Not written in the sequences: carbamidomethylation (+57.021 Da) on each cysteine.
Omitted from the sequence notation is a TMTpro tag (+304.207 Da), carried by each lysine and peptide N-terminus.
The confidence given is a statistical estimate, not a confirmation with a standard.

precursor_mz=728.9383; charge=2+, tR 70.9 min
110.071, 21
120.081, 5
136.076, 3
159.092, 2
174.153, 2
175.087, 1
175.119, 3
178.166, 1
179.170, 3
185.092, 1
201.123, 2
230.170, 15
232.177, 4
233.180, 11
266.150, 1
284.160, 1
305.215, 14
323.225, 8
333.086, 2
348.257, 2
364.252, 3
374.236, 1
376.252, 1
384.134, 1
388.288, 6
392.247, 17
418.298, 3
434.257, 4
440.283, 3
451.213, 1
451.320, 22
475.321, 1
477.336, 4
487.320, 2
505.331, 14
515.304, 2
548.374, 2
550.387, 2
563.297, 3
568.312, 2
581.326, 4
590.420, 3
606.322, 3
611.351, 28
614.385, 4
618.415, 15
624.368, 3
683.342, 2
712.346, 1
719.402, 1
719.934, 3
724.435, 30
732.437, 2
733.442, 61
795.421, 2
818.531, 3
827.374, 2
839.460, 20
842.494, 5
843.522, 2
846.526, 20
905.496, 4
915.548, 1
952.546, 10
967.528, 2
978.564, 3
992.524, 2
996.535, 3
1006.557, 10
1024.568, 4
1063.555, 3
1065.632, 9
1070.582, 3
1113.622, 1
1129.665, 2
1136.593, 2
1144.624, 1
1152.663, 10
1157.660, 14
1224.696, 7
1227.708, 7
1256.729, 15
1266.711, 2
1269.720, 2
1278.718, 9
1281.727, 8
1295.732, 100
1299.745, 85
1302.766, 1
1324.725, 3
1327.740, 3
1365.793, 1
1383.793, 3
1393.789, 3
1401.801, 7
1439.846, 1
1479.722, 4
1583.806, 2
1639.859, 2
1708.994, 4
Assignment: SLLDICK, strong; else SLLDLCK, very weak
Leucine and isoleucine cannot be told apart here.
Chemical formula: C52[13C]14H115N11[15N]4O18S | Mass error: +0.3 ppm | Matched intensity: 38% | Bond coverage: 6 of 6 | Observed mass: 1455.862 Da | Order not shown by the fragments: none
Fragment ions under the best match: b4 = 733.44; y3 = 724.44; y2 = 611.35; y1 = 451.32; b5 = 846.53; y4 = 839.46; b1 = 392.25; b3 = 618.42; whole tag = 305.22; b2 = 505.33; y5 = 952.55; b6 = 1006.56; y6 = 1065.63; a2 = 477.34; precursor-H2O 2+ = 719.93; a6 = 978.56; a5 = 818.53; a3 = 590.42; a1 = 364.25; b2-H2O = 487.32

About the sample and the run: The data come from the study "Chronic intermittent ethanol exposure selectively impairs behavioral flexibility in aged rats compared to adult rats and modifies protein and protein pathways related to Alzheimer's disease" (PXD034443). This one is from Rattus norvegicus. Experimental condition: material: hippocampus; time: aged (70 weeks old at start); tmt mix: ethanol gavage and water gavage rats; fraction: 13. Proteolysis was carried out with trypsin. Instrument | Q Exactive HF.